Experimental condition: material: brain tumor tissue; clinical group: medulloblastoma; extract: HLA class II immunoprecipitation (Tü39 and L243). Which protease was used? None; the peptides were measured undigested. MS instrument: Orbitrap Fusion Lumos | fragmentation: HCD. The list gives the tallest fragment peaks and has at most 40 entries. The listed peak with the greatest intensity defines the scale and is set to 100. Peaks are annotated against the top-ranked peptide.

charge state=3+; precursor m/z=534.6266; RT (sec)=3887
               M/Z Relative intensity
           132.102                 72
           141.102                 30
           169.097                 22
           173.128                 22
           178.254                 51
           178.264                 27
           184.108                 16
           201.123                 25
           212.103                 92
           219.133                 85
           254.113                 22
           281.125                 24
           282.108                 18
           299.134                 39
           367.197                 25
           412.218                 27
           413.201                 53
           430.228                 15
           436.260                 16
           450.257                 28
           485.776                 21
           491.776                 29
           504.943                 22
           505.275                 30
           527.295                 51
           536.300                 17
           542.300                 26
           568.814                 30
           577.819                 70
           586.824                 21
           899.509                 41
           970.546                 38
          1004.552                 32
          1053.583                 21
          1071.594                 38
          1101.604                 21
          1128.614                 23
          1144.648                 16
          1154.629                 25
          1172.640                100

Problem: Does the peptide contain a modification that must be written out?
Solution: No, there is none to report.

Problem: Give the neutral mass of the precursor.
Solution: Multiplying (m/z − 1.00728) by 3 gives a neutral mass of 1600.858 Da.

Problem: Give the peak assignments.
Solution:
y_1 +L 132.102
y_2 +S 219.133
y_4 +PN 430.228
b_2 +AP 169.097
b_8 899.509
b_8^2 450.257
b_9 +A 970.546
b_9^2 485.776
b_10 +T 1071.594
b_10^2 536.300
b_11 +T 1172.640
b_11^2 586.824
y_2-H2O 201.123
y_4-H2O 412.218
y_4-NH3 413.201
y_10-H2O 1101.604
b_10-H2O 1053.583
b_10-H2O^2 527.295
b_11-H2O 1154.629
b_11-H2O^2 577.819
a_2 141.102
a_11 1144.648
int PN-CO 184.108
int PN 212.103
int PSN-H2O 281.125
int PSN 299.134

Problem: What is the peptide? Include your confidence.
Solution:
* APSNLRFLATTPNSL [0.99]

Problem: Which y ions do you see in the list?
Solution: y1, y2 and y4.

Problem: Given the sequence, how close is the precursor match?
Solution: Compared with the calculated m/z (534.6264), the error amounts to +0.4 ppm.

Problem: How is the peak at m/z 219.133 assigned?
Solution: The ion y_2 gives the peak at m/z 219.133; it corresponds to the last 2 residues (SL), charge 1+.

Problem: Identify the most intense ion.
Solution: The peak at m/z 1172.640 belongs to b_11, i.e. the first 11 residues (APSNLRFLATT), charge 1+.